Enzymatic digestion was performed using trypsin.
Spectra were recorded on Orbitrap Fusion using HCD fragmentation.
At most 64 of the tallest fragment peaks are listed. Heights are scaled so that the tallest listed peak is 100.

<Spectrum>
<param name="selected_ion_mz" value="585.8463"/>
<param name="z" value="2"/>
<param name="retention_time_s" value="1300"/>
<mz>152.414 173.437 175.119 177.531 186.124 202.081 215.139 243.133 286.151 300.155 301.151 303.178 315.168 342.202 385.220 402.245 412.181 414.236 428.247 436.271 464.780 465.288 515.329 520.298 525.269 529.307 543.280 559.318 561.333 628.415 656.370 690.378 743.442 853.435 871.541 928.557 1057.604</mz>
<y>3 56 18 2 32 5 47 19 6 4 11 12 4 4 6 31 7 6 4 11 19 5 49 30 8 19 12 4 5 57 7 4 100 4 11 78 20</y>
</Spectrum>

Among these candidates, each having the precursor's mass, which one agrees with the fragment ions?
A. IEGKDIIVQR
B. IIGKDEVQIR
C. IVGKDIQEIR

It is A, IEGKDIIVQR.

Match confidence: very high, 99%
Labelled peaks: 743.442 is y6 | 928.557 is y8 | 628.415 is y5 | 515.329 is y4 | 215.139 is a2 | 186.124 is internal-GK | 402.245 is y3 | 520.298 is y9-H2O++ | 1057.604 is y9 | 529.307 is y9++ | 243.133 is b2 | 464.780 is y8++ | 175.119 is y1 | 543.280 is b5 | 303.178 is y2 | 871.541 is y7 | 301.151 is internal-GKD | 436.271 is y7++ | 525.269 is b5-H2O | 656.370 is b6 | 385.220 is b7++ | 286.151 is y2-NH3 | 414.236 is internal-GKDI | 315.168 is internal-EGK | 428.247 is b4 | 342.202 is internal-DII | 300.155 is b3